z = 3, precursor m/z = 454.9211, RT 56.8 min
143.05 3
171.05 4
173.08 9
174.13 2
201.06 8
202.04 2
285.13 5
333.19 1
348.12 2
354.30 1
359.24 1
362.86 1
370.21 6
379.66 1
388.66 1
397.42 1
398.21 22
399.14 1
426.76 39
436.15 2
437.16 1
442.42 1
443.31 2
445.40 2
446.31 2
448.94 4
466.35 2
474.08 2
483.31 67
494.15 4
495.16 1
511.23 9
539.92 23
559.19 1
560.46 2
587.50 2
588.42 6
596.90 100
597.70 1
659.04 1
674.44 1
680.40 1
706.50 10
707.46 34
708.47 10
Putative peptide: GLNILGAHIDSPR - 99%
Molecular formula: C59H99N19O18
Monoisotopic mass: 1361.7415 Da
Cleavages seen: 5 of 12
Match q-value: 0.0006
Source protein: M18 family aminopeptidase (SAMN02745229_02352, A0A1M5ZKM1)
Taxon: Butyrivibrio fibrisolvens
Order taken from the database: G1-L2, G6-I9, D10-R13
Peak assignments:
143.05 3 a2
171.05 4 b2
173.08 9 ?
174.13 2 ?
201.06 8 ?
202.04 2 ?
285.13 5 b3
333.19 1 ?
348.12 2 ?
354.30 1 ?
359.24 1 ?
362.86 1 ?
370.21 6 a4
379.66 1 ?
388.66 1 ?
397.42 1 ?
398.21 22 b4 or y7++
399.14 1 ?
426.76 39 y8++
436.15 2 ?
437.16 1 ?
442.42 1 ?
443.31 2 ?
445.40 2 b9++
446.31 2 ?
448.94 4 precursor-H2O+++
466.35 2 ?
474.08 2 y4
483.31 67 y9++
494.15 4 ?
495.16 1 ?
511.23 9 b5
539.92 23 y10++
559.19 1 ?
560.46 2 ?
587.50 2 ?
588.42 6 ?
596.90 100 y11++
597.70 1 ?
659.04 1 ?
674.44 1 ?
680.40 1 ?
706.50 10 ?
707.46 34 ?
708.47 10 ?

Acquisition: Conditions of this sample: medium: YCFA medium. Proteins were cut into peptides with trypsin. Precursor fragmentation: CID. Fragment tolerance: 0.5 m/z.